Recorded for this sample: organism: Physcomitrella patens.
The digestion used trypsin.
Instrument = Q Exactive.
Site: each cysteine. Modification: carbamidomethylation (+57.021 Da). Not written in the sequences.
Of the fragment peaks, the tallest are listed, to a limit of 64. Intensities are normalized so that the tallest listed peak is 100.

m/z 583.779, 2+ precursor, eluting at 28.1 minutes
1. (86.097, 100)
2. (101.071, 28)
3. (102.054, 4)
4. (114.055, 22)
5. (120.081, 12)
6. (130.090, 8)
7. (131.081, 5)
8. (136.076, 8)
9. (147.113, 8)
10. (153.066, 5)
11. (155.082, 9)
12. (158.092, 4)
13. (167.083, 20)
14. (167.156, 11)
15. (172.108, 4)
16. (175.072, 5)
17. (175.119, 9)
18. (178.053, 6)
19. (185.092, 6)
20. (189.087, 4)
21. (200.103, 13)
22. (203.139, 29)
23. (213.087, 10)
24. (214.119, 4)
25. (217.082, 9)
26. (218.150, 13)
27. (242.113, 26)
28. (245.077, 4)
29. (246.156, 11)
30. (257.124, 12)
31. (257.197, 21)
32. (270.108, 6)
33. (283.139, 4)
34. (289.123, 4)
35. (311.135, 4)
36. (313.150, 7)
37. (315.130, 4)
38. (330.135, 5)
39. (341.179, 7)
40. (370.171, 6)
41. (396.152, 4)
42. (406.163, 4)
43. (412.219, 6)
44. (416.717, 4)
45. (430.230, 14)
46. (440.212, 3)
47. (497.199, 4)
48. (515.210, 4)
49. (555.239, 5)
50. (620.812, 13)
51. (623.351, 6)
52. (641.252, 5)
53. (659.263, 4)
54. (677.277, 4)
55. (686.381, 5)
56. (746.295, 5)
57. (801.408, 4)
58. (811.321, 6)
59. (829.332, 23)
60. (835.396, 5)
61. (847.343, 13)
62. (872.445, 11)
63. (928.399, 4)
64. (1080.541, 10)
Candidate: TDGGTTSGSTVIA (confidence 0.75); else something unlisted (confidence 0.25)
Annotation:
immonium L/I 86.097
a2 189.087
y2 203.139
b2 217.082
b6-H2O 515.210
b8-H2O 659.263
b8 677.277
b9-H2O 746.295
b10-H2O 847.343